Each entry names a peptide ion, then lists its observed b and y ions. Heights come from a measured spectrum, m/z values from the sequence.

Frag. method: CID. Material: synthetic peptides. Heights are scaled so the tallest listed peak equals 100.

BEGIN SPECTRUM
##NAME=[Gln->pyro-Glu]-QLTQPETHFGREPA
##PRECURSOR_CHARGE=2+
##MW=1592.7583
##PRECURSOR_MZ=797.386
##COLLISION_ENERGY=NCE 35
#m/z,INTENSITY (%),ion
326.171,8,b3
407.204,1,y7++
454.230,6,b4
457.728,5,y8++
472.251,5,y4
529.273,41,y5
533.254,1,b9++
551.282,1,b5
561.764,9,b10++
570.775,60,y10++
634.805,3,y11++
639.815,12,b11++
676.341,48,y6
680.325,2,b6
685.328,9,y12++
704.336,81,b12++
752.863,15,b13++
781.373,3,b7
813.400,38,y7
914.448,34,y8
918.432,22,b8
1043.490,7,y9
1065.500,27,b9
1122.521,9,b10
1140.543,100,y10
1278.623,8,b11
1407.665,21,b12
END SPECTRUM

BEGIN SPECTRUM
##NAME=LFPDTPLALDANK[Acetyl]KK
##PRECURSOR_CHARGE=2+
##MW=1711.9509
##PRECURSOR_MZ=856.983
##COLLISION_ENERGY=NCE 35
#m/z,INTENSITY (%),ion
559.356,1,y4
570.343,3,y10++
574.287,1,b5
620.867,15,y11++
630.393,8,y5
726.906,100,y13++
745.420,5,y6
784.424,4,b7
800.441,6,y14++
929.541,8,y8
968.545,1,b9
1042.625,1,y9
1083.572,3,b10
1139.678,18,y10
1240.726,3,y11
1355.753,1,y12
1438.758,4,b13
1452.806,5,y13
1566.853,1,b14
END SPECTRUM

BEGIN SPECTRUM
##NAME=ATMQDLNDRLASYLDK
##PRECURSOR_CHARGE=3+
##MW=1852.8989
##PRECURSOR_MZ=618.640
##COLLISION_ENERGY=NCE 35
#m/z,INTENSITY (%),ion
375.224,1,y3
432.191,2,b4
483.274,3,y8++
523.240,2,b9++
538.287,1,y4
540.788,3,y9++
547.218,3,b5
579.782,3,b10++
597.809,10,y10++
625.319,3,y5
654.351,12,y11++
660.302,1,b6
696.356,4,y6
711.865,40,y12++
775.894,60,y13++
809.440,1,y7
841.414,100,y14++
854.404,2,b15++
891.938,5,y15++
END SPECTRUM

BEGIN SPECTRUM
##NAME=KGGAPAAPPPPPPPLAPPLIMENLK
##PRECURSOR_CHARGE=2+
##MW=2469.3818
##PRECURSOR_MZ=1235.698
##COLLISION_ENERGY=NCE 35
#m/z,INTENSITY (%),ion
374.240,2,y3
411.235,1,b5
482.272,5,b6
503.282,2,y4
553.309,52,b7
568.317,1,b13++
616.843,3,b14++
634.323,6,y5
650.362,12,b8
668.389,3,y12++
673.385,1,b15++
708.904,2,b16++
716.915,14,y13++
747.415,12,b9
757.430,2,b17++
765.442,48,y14++
813.968,12,y15++
844.468,8,b10
860.491,2,y7
862.498,100,b19++
911.021,9,y17++
919.040,2,b20++
941.520,9,b11
957.544,5,y8
959.547,59,y18++
984.561,2,b21++
995.066,4,y19++
1030.584,2,y20++
1038.573,11,b12
1049.082,5,b22++
1054.597,70,y9
1079.111,6,y21++
1106.103,4,b23++
1114.629,3,y22++
1125.634,11,y10
1135.626,5,b13
1143.140,3,y23++
1162.645,16,b24++
1171.651,12,y24++
1335.771,7,y12
1345.763,9,b15
1416.800,59,b16
1432.823,10,y13
1513.853,2,b17
1529.876,21,y14
1610.905,2,b18
1626.929,15,y15
1723.989,39,b19
1821.034,18,y17
1837.073,5,b20
1918.087,58,y18
1968.114,3,b21
1989.124,4,y19
END SPECTRUM

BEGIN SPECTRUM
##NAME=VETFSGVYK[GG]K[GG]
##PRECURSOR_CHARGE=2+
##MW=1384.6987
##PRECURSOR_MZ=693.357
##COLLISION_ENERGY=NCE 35
#m/z,INTENSITY (%),ion
229.118,13,b2
261.156,30,y1
330.166,9,b3
411.727,1,y5++
455.243,4,y6++
477.234,4,b4
503.294,42,y2
528.777,15,y7++
563.282,2,b9++
564.266,5,b5
579.301,51,y8++
621.288,8,b6
643.822,10,y9++
666.357,100,y3
720.356,14,b7
765.425,12,y4
822.447,37,y5
883.420,9,b8
909.479,53,y6
1056.547,20,y7
1125.557,42,b9
1157.595,25,y8
END SPECTRUM

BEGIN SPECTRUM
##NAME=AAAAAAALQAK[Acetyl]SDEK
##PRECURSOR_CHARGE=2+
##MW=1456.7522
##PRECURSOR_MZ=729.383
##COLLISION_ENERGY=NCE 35
#m/z,INTENSITY (%),ion
214.119,1,b3
276.155,11,y2
285.156,9,b4
356.193,16,b5
391.182,16,y3
424.211,3,y7++
427.230,24,b6
478.214,90,y4
480.753,2,y8++
498.267,33,b7
516.272,1,y9++
534.296,2,b12++
551.791,3,y10++
587.309,6,y11++
591.809,2,b13++
611.351,57,b8
622.828,6,y12++
648.320,54,y5
656.331,5,b14++
658.346,11,y13++
693.865,8,y14++
719.357,84,y6
739.410,20,b9
810.447,46,b10
847.416,70,y7
960.500,52,y8
980.552,100,b11
1031.537,45,y9
1067.584,26,b12
1102.574,28,y10
1173.611,12,y11
1182.611,11,b13
1244.648,2,y12
1311.654,25,b14
END SPECTRUM

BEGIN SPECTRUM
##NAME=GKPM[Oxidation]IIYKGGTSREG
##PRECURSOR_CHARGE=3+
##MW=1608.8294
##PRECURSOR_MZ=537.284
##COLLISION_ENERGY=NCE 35
#m/z,INTENSITY (%),ion
186.124,3,b2
396.204,2,y8++
448.215,1,y4
477.736,2,y9++
590.820,2,y11++
606.284,2,y6
656.380,1,b6
663.306,11,y7
664.337,5,y12++
712.864,100,y13++
791.401,1,y8
819.443,3,b7
END SPECTRUM

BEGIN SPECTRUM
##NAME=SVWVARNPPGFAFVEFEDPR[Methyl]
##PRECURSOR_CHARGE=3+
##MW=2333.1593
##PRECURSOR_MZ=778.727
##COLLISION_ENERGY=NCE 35
#m/z,INTENSITY (%),ion
286.187,57,y2
339.166,1,y5++
373.187,4,b3
401.214,9,y3
453.222,3,y7++
455.748,3,b8++
472.255,6,b4
504.275,3,b9++
526.756,12,y8++
530.257,23,y4
532.785,3,b10++
543.293,6,b5
562.275,6,y9++
606.320,17,b11++
635.809,4,y10++
641.838,31,b12++
664.320,2,y11++
677.325,53,y5
699.394,11,b6
712.846,9,y12++
715.372,60,b13++
761.372,53,y13++
764.907,79,b14++
806.368,62,y6
813.437,33,b7
818.394,10,y14++
829.428,54,b15++
896.444,7,y15++
902.962,40,b16++
905.436,27,y7
910.489,5,b8
931.963,17,y16++
967.483,53,b17++
981.497,17,y17++
1007.542,1,b9
1024.997,100,b18++
1052.505,16,y8
1064.564,2,b10
1074.537,15,y18++
1123.542,7,y9
1124.071,3,y19++
1211.632,10,b11
1270.610,1,y10
1282.669,8,b12
1327.632,1,y11
1528.806,2,b14
END SPECTRUM

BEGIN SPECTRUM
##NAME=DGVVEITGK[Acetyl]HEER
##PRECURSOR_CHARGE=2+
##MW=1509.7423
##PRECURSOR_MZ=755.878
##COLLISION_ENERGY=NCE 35
#m/z,INTENSITY (%),ion
272.124,11,b3
304.162,10,y2
371.193,6,b4
399.199,1,y6++
433.204,9,y3
449.723,3,y7++
500.235,17,b5
506.265,8,y8++
539.780,1,b10++
570.263,37,y4
570.786,22,y9++
613.319,9,b6
620.320,49,y10++
668.823,2,b12++
669.854,7,y11++
698.365,50,y12++
714.367,10,b7
740.369,14,y5
797.390,60,y6
898.438,100,y7
941.494,8,b9
1011.522,51,y8
1078.553,10,b10
1140.564,45,y9
1207.595,15,b11
1239.633,14,y10
1336.638,8,b12
END SPECTRUM

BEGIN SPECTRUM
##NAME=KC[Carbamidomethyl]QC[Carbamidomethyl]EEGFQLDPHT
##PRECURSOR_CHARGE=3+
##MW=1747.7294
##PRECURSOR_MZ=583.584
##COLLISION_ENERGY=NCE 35
#m/z,INTENSITY (%),ion
235.106,2,y4++
354.177,10,y3
355.677,2,y6++
418.157,1,b6++
429.211,1,y7++
469.204,5,y4
520.202,5,b8++
577.222,100,b4
640.774,10,b10++
698.287,7,b11++
710.347,4,y6
810.825,1,y13++
815.343,10,b13++
892.329,1,b7
1039.397,1,b8
END SPECTRUM

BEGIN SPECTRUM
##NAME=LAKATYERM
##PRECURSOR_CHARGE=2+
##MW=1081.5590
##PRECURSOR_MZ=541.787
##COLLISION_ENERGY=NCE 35
#m/z,INTENSITY (%),ion
185.128,2,b2
299.636,2,y4++
306.159,5,y2
313.223,7,b3
384.261,25,b4
385.679,5,y6++
435.202,6,y3
449.726,100,y7++
467.261,14,b8++
485.308,24,b5
598.265,14,y4
648.372,3,b6
699.313,56,y5
770.350,78,y6
777.414,2,b7
898.445,11,y7
933.515,10,b8
969.482,1,y8
END SPECTRUM

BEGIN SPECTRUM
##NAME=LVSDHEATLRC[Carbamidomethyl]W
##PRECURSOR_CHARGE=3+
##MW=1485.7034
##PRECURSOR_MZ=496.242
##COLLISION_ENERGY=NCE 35
#m/z,INTENSITY (%),ion
213.160,6,b2
483.748,2,b9++
521.229,1,y3
536.753,1,y8++
634.313,2,y4
637.783,100,y10++
641.814,2,b11++
687.317,7,y11++
735.361,2,y5
END SPECTRUM

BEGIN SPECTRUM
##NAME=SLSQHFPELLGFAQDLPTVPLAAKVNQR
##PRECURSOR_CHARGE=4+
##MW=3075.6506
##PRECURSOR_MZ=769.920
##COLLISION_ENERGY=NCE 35
#m/z,INTENSITY (%),ion
431.926,2,y12+++
498.801,2,y9++
520.264,5,b9++
548.335,2,y10++
550.649,6,y15+++
574.328,5,y16+++
576.806,7,b10++
598.859,1,y11++
605.317,9,b11++
623.351,8,y17+++
642.358,7,y18+++
647.385,100,y12++
678.851,22,b12++
680.053,11,y19+++
700.341,8,b6
703.928,43,y13++
714.370,29,b13++
715.421,8,y6
717.748,2,y20+++
761.441,43,y14++
793.113,4,y22+++
825.470,71,y15++
835.912,24,b15++
860.989,44,y16++
892.454,29,b16++
926.437,4,b8
934.523,11,y17++
959.519,3,y26+++
963.034,29,y18++
996.595,3,y9
997.213,2,y27+++
1019.576,1,y19++
1039.521,6,b9
1152.605,9,b10
1209.626,5,b11
1356.695,3,b12
1427.732,1,b13
END SPECTRUM